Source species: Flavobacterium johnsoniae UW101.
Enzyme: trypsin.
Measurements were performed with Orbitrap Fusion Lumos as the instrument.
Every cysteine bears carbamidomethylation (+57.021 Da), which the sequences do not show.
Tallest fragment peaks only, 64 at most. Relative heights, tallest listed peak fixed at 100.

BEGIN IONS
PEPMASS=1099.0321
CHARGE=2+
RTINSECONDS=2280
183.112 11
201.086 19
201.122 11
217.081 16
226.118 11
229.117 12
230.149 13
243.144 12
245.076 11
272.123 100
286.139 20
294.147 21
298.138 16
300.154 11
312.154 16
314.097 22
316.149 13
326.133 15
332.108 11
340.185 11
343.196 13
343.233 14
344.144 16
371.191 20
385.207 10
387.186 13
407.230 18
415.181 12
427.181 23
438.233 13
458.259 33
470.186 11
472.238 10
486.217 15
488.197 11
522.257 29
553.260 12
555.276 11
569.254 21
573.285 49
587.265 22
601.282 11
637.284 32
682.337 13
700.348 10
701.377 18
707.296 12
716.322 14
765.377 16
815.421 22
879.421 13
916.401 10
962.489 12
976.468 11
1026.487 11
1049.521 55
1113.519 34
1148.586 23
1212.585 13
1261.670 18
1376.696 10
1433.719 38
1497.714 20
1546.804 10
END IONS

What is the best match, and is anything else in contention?
AAEVDTLGDLVSFNKN[Deamidated]DLM[Oxidation]K
Probability: 0.98
Other possibilities: n/a

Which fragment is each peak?
y2+ +M[Oxidation]K (294.15), y3+ +L (407.23), y4+ +D (522.26), y5+ +N[Deamidated] (637.28), y6+ +K (765.38), y7+ +N (879.42), y8+ +F (1026.49), y9+ +S (1113.52), y10+ +V (1212.59), y13+ +GDL (1497.71), b3+ +AAE (272.12), b4+ +V (371.19), b5+ +D (486.22), b6+ +T (587.27), b7+ +L (700.35), y2-CH4SO+ (230.15), y3-CH4SO+ (343.23), y4-CH4SO+ (458.26), y5-CH4SO+ (573.29), y6-CH4SO+ (701.38), y7-CH4SO+ (815.42), y8-CH4SO+ (962.49), y9-CH4SO+ (1049.52), y10-CH4SO+ (1148.59), y11-CH4SO+ (1261.67), y12-CH4SO+ (1376.70), y13-CH4SO+ (1433.72), y14-CH4SO+ (1546.80), b6-H2O+ (569.25), b7-H2O+ (682.34), a4+ (343.20), int LGD (286.14), int VDT-H2O (298.14), int AEV (300.15), int VDT (316.15), int EVD-H2O (326.13), int EVD (344.14), int GDLV (385.21), int DTLG (387.19), int AEVD (415.18), int KN[Deamidated]DL (472.24)